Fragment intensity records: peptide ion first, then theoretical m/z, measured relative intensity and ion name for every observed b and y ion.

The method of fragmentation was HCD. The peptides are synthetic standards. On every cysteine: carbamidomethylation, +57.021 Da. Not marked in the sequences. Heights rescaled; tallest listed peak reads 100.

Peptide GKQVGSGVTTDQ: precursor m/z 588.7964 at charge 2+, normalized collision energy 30
147.076; 100 y1,
186.124; 14 b2,
262.103; 56 y2,
314.182; 9 b3,
363.151; 15 y3,
413.251; 22 b4,
464.199; 16 y4,
470.272; 4 b5,
515.762; 8 b11(2+),
557.304; 10 b6,
713.394; 28 b8,
764.342; 8 y8,
814.442; 16 b9,
915.489; 10 b10,
1030.516; 27 b11

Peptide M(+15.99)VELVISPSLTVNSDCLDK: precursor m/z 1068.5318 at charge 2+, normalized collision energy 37
147.113; 3 y1,
247.111; 62 b2,
262.140; 8 y2,
375.224; 4 y3,
376.154; 100 b3,
489.238; 46 b4,
535.254; 16 y4,
588.306; 7 b5,
650.281; 8 y5,
737.313; 15 y6,
851.356; 23 y7,
950.425; 9 y8,
1051.472; 7 y9,
1164.557; 3 y10,
1251.589; 3 y11,
1348.641; 17 y12,
1435.673; 10 y13,
1548.757; 3 y14

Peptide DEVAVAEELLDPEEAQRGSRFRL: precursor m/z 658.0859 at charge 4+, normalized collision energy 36
132.102; 4 y1,
245.077; 100 b2,
344.145; 40 b3,
368.217; 1 y6(2+),
415.182; 23 b4,
482.592; 38 y12(3+),
514.251; 4 b5,
520.934; 2 y13(3+),
545.815; 3 y9(2+),
558.629; 4 y14(3+),
596.323; 7 y15(3+),
610.336; 4 y10(2+),
639.338; 10 y16(3+),
682.352; 16 y17(3+),
706.031; 44 y18(3+),
723.384; 75 y12(2+),
739.054; 21 y19(3+),
762.733; 24 y20(3+),
780.898; 12 y13(2+),
795.756; 8 y21(3+),
837.440; 11 y14(2+),
893.982; 8 y15(2+),
958.503; 7 y16(2+),
1023.024; 4 y17(2+),
1058.543; 6 y18(2+)

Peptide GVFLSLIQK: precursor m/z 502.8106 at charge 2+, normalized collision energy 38
147.113; 22 y1,
157.097; 34 b2,
275.171; 66 y2,
304.166; 36 b3,
388.255; 53 y3,
501.340; 18 y4,
588.372; 100 y5,
701.456; 34 y6,
848.524; 17 y7

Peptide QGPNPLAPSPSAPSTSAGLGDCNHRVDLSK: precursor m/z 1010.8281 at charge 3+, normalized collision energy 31
147.113; 1 y1,
186.087; 3 b2,
234.145; 4 y2,
283.140; 4 b3,
347.229; 7 y3,
397.183; 12 b4,
462.256; 6 y4,
494.236; 3 b5,
561.324; 6 y5,
564.783; 6 y9(2+),
607.320; 8 b6,
622.296; 1 y10(2+),
650.807; 3 y11(2+),
678.357; 19 b7,
707.349; 3 y12(2+),
717.425; 6 y6,
735.860; 3 y13(2+),
771.378; 1 y14(2+),
814.894; 3 y15(2+),
854.484; 6 y7,
865.418; 3 y16(2+),
957.460; 29 y18(2+),
992.979; 7 y19(2+),
1036.495; 3 y20(2+),
1085.021; 58 y21(2+),
1117.564; 3 b12,
1128.558; 28 y9,
1177.064; 100 y23(2+),
1212.582; 29 y24(2+),
1243.585; 3 y10,
1269.124; 3 y25(2+),
1300.606; 14 y11,
1317.651; 17 y26(2+),
1413.690; 4 y12,
1470.712; 10 y13,
1541.749; 6 y14,
1628.781; 4 y15,
1913.913; 10 y18